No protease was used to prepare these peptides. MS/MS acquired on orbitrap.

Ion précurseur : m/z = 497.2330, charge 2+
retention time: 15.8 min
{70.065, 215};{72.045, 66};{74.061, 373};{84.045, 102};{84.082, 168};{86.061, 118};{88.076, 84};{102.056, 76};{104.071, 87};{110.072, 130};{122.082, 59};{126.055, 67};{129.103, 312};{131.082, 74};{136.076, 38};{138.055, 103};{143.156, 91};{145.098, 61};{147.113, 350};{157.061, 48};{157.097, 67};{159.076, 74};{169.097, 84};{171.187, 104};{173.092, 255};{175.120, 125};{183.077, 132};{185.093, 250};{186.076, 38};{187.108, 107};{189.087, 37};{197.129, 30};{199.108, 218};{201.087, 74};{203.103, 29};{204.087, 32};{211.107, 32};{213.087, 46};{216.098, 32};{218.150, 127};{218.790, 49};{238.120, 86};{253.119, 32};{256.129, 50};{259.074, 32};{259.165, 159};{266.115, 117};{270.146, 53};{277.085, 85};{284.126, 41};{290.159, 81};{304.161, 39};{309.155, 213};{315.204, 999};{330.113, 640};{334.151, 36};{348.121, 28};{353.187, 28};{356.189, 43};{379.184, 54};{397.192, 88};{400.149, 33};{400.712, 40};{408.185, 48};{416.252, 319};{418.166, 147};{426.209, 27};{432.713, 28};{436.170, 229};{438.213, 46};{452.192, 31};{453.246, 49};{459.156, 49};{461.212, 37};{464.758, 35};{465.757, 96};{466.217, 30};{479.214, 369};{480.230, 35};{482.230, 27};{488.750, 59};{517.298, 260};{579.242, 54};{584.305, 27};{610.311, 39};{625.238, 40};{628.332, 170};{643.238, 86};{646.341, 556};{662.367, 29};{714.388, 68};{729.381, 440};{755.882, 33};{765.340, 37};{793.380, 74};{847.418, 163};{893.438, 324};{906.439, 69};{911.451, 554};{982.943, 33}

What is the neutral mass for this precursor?
That works out to 992.451 Da: (m/z − 1.00728) × 2.

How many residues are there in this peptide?
It contains 9 residues.

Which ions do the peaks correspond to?
147.113  y1 +K
218.150  y2 +A
315.204  y3 +P
416.252  y4 +T
517.298  y5 +T
646.341  y6 +E
793.380  y7 +M[Oxidation]
397.192  y7++
432.713  y8++ +A
201.087  b2 +EA
348.121  b3 +M[Oxidation]
129.103  y1-H2O
628.332  y6-H2O
729.381  y7-CH4SO
400.712  y8-CH4SO++
183.077  b2-H2O
284.126  b3-CH4SO
330.113  b3-H2O
459.156  b4-H2O
102.056  a1
173.092  a2
270.146  internal-TPA
70.065  imm P
74.061  imm T
84.045  imm E-H2O
84.082  imm K-NH3

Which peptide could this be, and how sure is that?
EAM[Oxidation]ETTPAK
Estimated confidence: 99%